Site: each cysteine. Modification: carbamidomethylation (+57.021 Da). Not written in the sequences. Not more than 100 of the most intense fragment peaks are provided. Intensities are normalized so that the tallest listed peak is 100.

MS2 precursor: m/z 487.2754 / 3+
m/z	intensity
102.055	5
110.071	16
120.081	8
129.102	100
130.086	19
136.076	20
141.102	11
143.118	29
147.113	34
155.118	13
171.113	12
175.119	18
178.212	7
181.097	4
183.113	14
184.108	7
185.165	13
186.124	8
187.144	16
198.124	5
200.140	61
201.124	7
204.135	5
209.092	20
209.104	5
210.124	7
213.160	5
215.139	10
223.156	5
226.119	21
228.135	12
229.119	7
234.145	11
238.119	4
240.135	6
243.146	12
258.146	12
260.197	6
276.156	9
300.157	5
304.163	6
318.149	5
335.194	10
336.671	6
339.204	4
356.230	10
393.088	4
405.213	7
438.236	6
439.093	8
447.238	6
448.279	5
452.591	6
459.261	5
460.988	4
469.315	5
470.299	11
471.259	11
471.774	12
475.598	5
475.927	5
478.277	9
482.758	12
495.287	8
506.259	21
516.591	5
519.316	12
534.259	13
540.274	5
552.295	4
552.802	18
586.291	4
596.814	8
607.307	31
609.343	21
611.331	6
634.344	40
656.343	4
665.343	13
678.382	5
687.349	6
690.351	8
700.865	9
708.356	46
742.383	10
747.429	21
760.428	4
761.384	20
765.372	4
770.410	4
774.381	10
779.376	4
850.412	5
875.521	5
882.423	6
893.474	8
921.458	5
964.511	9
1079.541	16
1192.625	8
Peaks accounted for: 147.113 y1, 234.145 y2, 335.194 y3, 448.279 y4, 519.316 y5, 634.344 y6, 747.429 y7, 875.521 y8, 495.287 y9²⁺, 552.802 y10²⁺, 609.343 y11²⁺, 243.146 b2, 356.230 b3, 471.259 b4, 129.102 y1-H2O, 130.086 y1-NH3, 226.119 b2-NH3, 339.204 b3-NH3, 300.157 internal LDA
Interpretation: NKIN[Deamidated]NKLDALTSK - 80% / NKINN[Deamidated]KLDALTSK - 20%
The fragments leave the site open.

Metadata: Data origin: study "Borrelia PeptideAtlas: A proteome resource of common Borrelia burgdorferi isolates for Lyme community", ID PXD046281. This one is from Borreliella burgdorferi. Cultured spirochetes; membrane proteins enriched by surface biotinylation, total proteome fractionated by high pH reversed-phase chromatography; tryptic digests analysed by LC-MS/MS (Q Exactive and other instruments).